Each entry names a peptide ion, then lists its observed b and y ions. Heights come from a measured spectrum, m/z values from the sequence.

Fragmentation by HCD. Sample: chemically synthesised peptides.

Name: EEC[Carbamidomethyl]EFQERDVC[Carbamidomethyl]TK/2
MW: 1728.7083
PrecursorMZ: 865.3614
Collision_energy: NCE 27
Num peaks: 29
147.113 200 y(1)
248.160 402 y(2)
259.092 105 b(2)
408.191 521 y(3)
419.123 95 b(3)
507.260 471 y(4)
548.166 94 b(4)
591.782 151 y(9)++
622.286 97 y(5)
656.304 19 y(10)++
661.770 26 b(10)++
695.234 60 b(5)
736.319 999 y(11)++
741.785 67 b(11)++
778.388 212 y(6)
792.309 26 b(12)++
800.840 359 y(12)++
823.293 19 b(6)
907.430 150 y(7)
952.335 59 b(7)
1035.489 278 y(8)
1108.436 68 b(8)
1182.557 282 y(9)
1223.463 549 b(9)
1311.600 166 y(10)
1322.532 455 b(10)
1471.630 86 y(11)
1482.562 279 b(11)
1583.610 191 b(12)

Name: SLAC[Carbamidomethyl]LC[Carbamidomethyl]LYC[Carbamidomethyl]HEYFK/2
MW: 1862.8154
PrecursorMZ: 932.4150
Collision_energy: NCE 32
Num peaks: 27
147.113 223 y(1)
201.123 999 b(2)
272.160 399 b(3)
294.181 365 y(2)
432.191 276 b(4)
457.245 263 y(3)
545.275 109 b(5)
586.287 260 y(4)
660.281 163 y(9)++
704.296 29 b(11)++
716.823 128 y(10)++
723.346 402 y(5)
796.838 310 y(11)++
818.390 20 b(7)
832.357 289 y(12)++
883.377 548 y(6)
888.899 20 y(13)++
1046.440 693 y(7)
1141.484 18 b(9)
1159.524 474 y(8)
1278.543 40 b(10)
1319.555 915 y(9)
1407.585 86 b(11)
1432.639 466 y(10)
1570.649 61 b(12)
1592.669 186 y(11)
1663.707 159 y(12)

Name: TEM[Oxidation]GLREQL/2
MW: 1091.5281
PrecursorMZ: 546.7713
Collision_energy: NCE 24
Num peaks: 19
132.102 80 y(1)
231.098 623 b(2)
260.160 46 y(2)
378.133 155 b(3)
389.203 35 y(3)
417.195 28 b(7)++
431.726 505 y(7)++
435.154 33 b(4)
481.224 618 b(8)++
496.247 145 y(8)++
545.304 259 y(4)
548.238 68 b(5)
658.388 74 y(5)
704.340 155 b(6)
715.410 642 y(6)
833.382 139 b(7)
862.445 999 y(7)
961.441 122 b(8)
991.488 30 y(8)

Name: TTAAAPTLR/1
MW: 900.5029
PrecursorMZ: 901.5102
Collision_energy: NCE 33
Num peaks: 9
175.119 999 y(1)
274.140 202 b(3)
288.203 182 y(2)
345.177 505 b(4)
416.214 252 b(5)
486.303 457 y(4)
557.341 143 y(5)
628.378 143 y(6)
800.462 128 y(8)

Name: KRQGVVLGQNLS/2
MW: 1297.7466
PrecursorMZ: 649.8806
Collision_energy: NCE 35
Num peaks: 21
106.050 86 y(1)
219.134 224 y(2)
285.203 88 b(2)
333.177 66 y(3)
334.714 86 b(6)++
391.256 208 b(7)++
413.262 34 b(3)
419.767 73 b(8)++
470.283 101 b(4)
483.796 408 b(9)++
540.817 999 b(10)++
569.352 342 b(5)
597.359 238 b(11)++
631.341 20 y(6)
668.420 634 b(6)
781.504 569 b(7)
829.478 16 y(8)
838.526 290 b(8)
966.584 327 b(9)
1080.627 265 b(10)
1170.659 40 y(11)

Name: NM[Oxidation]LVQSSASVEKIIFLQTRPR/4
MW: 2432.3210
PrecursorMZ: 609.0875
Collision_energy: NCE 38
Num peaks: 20
175.119 308 y(1)
262.086 694 b(2)
272.172 155 y(2)
375.170 261 b(3)
459.269 100 y(7)++
515.811 164 y(8)++
529.651 63 y(13)+++
572.353 300 y(9)++
611.351 131 y(16)+++
636.401 361 y(10)++
700.922 474 y(11)++
750.456 247 y(12)++
793.972 363 y(13)++
829.491 307 y(14)++
873.007 395 y(15)++
916.523 999 y(16)++
917.532 287 y(7)
980.552 237 y(17)++
1030.616 76 y(8)
1400.837 54 y(11)

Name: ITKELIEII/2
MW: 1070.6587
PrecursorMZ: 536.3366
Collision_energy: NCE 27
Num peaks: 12
132.102 428 y(1)
215.139 123 b(2)
245.186 797 y(2)
414.247 204 b(7)++
470.789 77 b(8)++
479.795 66 y(8)++
585.361 222 b(5)
698.445 266 b(6)
827.487 999 b(7)
857.534 157 y(7)
940.571 257 b(8)
958.582 113 y(8)

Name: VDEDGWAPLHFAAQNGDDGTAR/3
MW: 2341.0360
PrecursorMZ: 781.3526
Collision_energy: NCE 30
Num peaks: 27
175.119 90 y(1)
215.103 585 b(2)
246.156 19 y(2)
344.145 114 b(3)
404.225 491 y(4)
459.172 96 b(4)
519.252 297 y(5)
634.279 63 y(6)
680.305 586 y(13)++
691.301 293 y(7)
702.273 67 b(6)
736.847 54 y(14)++
773.310 94 b(7)
785.374 999 y(15)++
805.344 414 y(8)
820.892 813 y(16)++
913.932 193 y(17)++
933.402 210 y(9)
942.443 414 y(18)++
999.956 288 y(19)++
1004.439 428 y(10)
1064.478 181 y(20)++
1075.476 506 y(11)
1121.991 246 y(21)++
1222.545 445 y(12)
1359.604 150 y(13)
1569.740 99 y(15)

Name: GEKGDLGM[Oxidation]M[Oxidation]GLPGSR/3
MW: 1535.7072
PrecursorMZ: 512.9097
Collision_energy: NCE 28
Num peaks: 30
175.119 18 y(1)
187.071 21 b(2)
208.616 126 y(4)++
262.151 6 y(2)
265.158 5 y(5)++
315.166 12 b(3)
319.172 32 y(3)
329.164 4 b(7)++
367.187 25 y(7)++
372.188 5 b(4)
402.681 53 b(8)++
416.225 999 y(4)
440.704 28 y(8)++
469.215 21 y(9)++
476.199 42 b(9)++
487.215 25 b(5)
504.710 82 b(10)++
525.757 6 y(10)++
529.309 31 y(5)
561.252 28 b(11)++
586.331 164 y(6)
600.299 43 b(6)
657.320 72 b(7)
675.829 21 y(13)++
733.366 54 y(7)
740.350 23 y(14)++
804.356 58 b(8)
951.391 4 b(9)
1008.412 74 b(10)
1121.497 20 b(11)

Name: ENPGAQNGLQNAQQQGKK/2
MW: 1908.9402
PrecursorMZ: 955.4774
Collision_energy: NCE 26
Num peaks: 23
244.093 10 b(2)
332.229 36 y(3)
398.167 10 b(4)
460.288 21 y(4)
469.204 20 b(5)
588.346 33 y(5)
597.263 20 b(6)
716.405 21 y(6)
721.379 18 y(13)++
756.898 10 y(14)++
768.327 6 b(8)
787.442 23 y(7)
833.935 999 y(16)++
881.411 24 b(9)
882.425 23 b(17)++
890.956 64 y(17)++
901.485 51 y(8)
1009.470 23 b(10)
1029.544 44 y(9)
1142.628 6 y(10)
1194.550 7 b(12)
1199.649 48 y(11)
1313.692 53 y(12)

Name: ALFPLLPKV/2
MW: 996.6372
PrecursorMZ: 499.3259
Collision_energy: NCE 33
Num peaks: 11
118.086 26 y(1)
185.128 418 b(2)
246.181 112 y(2)
332.197 33 b(3)
333.731 500 y(6)++
343.234 999 y(3)
407.265 97 y(7)++
456.318 200 y(4)
569.402 117 y(5)
666.455 567 y(6)
813.523 213 y(7)

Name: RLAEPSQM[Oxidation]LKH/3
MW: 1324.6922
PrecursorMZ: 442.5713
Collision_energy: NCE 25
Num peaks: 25
156.077 335 y(1)
235.640 25 b(4)++
270.192 20 b(2)
272.649 33 y(4)++
284.166 77 b(5)++
284.172 77 y(2)
327.682 62 b(6)++
336.679 33 y(5)++
341.230 146 b(3)
391.711 22 b(7)++
397.256 57 y(3)
428.721 311 y(7)++
465.229 80 b(8)++
470.272 999 b(4)
521.771 15 b(9)++
544.291 178 y(4)
567.325 23 b(5)
585.819 22 b(10)++
654.357 157 b(6)
672.350 108 y(5)
759.382 97 y(6)
782.416 73 b(7)
856.435 47 y(7)
929.451 38 b(8)
1042.535 76 b(9)

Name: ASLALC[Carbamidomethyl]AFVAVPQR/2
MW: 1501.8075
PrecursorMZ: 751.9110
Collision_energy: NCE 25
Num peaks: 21
175.119 26 y(1)
272.160 136 b(3)
343.198 221 b(4)
400.230 999 y(3)
456.282 103 b(5)
499.299 300 y(4)
524.274 14 y(9)++
570.336 367 y(5)
580.816 18 y(10)++
616.312 60 b(6)
669.404 240 y(6)
687.349 45 b(7)
816.473 320 y(7)
834.418 42 b(8)
887.510 319 y(8)
933.486 77 b(9)
1004.523 135 b(10)
1047.540 616 y(9)
1103.592 89 b(11)
1160.625 248 y(10)
1231.662 93 y(11)

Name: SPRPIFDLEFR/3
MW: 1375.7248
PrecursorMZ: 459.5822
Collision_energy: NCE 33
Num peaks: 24
161.597 3 y(2)++
171.100 20 b(3)++
175.119 211 y(1)
185.092 17 b(2)
219.627 52 b(4)++
276.169 20 b(5)++
282.661 22 y(4)++
322.187 750 y(2)
341.193 273 b(3)
349.703 12 b(6)++
407.216 44 b(7)++
438.246 60 b(4)
451.230 614 y(3)
551.330 999 b(5)
564.314 579 y(4)
596.827 46 y(9)++
645.354 83 y(10)++
679.341 680 y(5)
698.398 99 b(6)
813.425 486 b(7)
826.409 142 y(6)
926.509 21 b(8)
939.493 7 y(7)
1036.546 20 y(8)